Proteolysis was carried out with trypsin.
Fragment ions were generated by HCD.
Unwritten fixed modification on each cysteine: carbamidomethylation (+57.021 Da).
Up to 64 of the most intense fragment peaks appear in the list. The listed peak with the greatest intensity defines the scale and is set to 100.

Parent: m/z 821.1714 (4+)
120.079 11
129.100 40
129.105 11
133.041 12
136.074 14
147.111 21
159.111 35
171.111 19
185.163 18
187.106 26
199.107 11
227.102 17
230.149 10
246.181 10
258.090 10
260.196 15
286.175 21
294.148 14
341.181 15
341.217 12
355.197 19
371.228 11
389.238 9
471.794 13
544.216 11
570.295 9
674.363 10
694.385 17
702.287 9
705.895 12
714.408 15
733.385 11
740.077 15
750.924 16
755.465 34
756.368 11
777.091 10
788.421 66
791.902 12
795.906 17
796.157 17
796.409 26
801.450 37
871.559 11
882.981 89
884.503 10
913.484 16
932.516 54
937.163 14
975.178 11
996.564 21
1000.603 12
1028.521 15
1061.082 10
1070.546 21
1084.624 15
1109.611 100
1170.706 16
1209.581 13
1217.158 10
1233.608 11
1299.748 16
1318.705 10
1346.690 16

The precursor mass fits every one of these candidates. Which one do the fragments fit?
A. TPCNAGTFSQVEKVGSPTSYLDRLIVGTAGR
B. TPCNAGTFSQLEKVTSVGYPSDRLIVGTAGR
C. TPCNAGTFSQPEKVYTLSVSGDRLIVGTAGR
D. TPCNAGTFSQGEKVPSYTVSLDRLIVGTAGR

Option C.

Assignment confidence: firm
Assignments:
  120.079 imm(F)
  133.041 imm(C(cam))
  136.074 imm(Y)
  159.111 SV-CO internal
  171.111 a2
  187.106 SV internal
  199.107 b2
  227.102 PE internal
  258.090 PC internal
  355.197 PEK internal
  371.228 IVGT internal
  471.794 y9²⁺
  544.216 b5
  694.385 y14²⁺
  702.287 b7
  740.077 y21³⁺
  750.924 y15²⁺
  795.906 y30⁴⁺
  796.157 y30⁴⁺ isotope
  796.409 y30⁴⁺ 2nd isotope
  801.450 y16²⁺
  882.981 y17²⁺
  913.484 y26³⁺
  932.516 y18²⁺
  937.163 y27³⁺
  975.178 y28³⁺
  996.564 y19²⁺
  1028.521 y29³⁺
  1061.082 y20²⁺
  1109.611 y21²⁺
  1217.158 y23²⁺